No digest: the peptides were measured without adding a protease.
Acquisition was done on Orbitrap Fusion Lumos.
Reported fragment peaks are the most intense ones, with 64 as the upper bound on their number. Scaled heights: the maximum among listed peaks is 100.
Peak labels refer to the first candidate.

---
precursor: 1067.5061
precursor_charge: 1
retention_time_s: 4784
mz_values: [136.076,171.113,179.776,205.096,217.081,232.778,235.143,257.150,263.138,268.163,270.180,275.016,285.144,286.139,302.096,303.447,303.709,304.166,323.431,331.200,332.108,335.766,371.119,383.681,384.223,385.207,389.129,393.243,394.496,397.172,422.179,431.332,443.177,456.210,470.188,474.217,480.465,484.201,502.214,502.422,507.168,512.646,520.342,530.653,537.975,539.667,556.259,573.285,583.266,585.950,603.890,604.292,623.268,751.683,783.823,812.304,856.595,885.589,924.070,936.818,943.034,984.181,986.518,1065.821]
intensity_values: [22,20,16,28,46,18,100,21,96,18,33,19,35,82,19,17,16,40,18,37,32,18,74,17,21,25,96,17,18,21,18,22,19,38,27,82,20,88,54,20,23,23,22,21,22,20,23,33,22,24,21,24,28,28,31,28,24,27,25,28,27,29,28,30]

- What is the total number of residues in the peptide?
  Peptide length = 9 residues.

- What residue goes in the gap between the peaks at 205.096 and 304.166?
  The step is 99.070; valine (V) has residue mass 99.068 and matches it.

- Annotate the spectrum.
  {"y1": 205.096, "y2": 304.166, "b2": 217.081, "b3": 332.108, "b4": 389.129, "b5": 502.214, "b4-H2O": 371.119, "b5-H2O": 484.201, "b6-H2O": 583.266, "a5": 474.217, "internal GIV": 270.180, "internal DGI": 286.139, "internal EDG": 302.096, "internal DGIV": 385.207, "imm. Y": 136.076}

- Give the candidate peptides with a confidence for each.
  SEDGIVYVW
ID confidence: 0.99
Other candidates: none in contention